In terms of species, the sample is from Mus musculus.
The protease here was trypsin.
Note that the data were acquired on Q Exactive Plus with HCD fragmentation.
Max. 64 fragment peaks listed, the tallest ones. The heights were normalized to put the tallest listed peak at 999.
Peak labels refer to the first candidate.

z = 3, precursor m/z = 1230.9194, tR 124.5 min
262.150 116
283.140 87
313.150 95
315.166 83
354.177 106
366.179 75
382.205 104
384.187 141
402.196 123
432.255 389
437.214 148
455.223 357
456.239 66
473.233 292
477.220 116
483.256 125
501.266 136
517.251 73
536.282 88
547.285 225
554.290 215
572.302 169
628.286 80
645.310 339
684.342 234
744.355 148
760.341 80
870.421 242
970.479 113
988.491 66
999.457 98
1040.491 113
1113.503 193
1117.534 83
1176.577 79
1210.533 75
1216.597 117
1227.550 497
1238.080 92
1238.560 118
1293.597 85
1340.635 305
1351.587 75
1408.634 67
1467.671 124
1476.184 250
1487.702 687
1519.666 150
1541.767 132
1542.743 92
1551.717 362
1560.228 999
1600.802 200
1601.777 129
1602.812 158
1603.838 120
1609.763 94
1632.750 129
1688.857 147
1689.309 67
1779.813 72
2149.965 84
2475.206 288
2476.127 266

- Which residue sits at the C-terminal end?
  Arginine, R.

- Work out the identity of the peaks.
  1560.228 y26++ | 1487.702 y12+ | 1227.550 y10+ | 432.255 y4+ | 1551.717 y26-NH3++ | 455.223 b6-H2O+ | 645.310 int PAPNHQ | 1340.635 y11+ | 473.233 b6+ | 1476.184 y24++ | 870.421 y7+ | 684.342 y6+ | 547.285 y5+ | 554.290 b7-H2O+ | 1113.503 y9+ | 572.302 b7+ | 744.355 y12++ | 384.187 b5-H2O+ | 1541.767 b16+ | 1467.671 y24-NH3++ | 402.196 b5+ | 1216.597 b13+ | 477.220 int PNHQ | 262.150 y2+ | 999.457 y8+ | 1609.763 y27++ | 1238.080 y20++ | 283.140 int APN | 1293.597 y21-NH3++ | 2149.965 y17+ | 315.166 b4+ | 1210.533 y10-NH3+ | 517.251 int PAPNH

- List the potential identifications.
  AAATSAVPAPNHQPEVFC(+57.02)NQIFINNEWHDAVSR
Posterior probability: 99%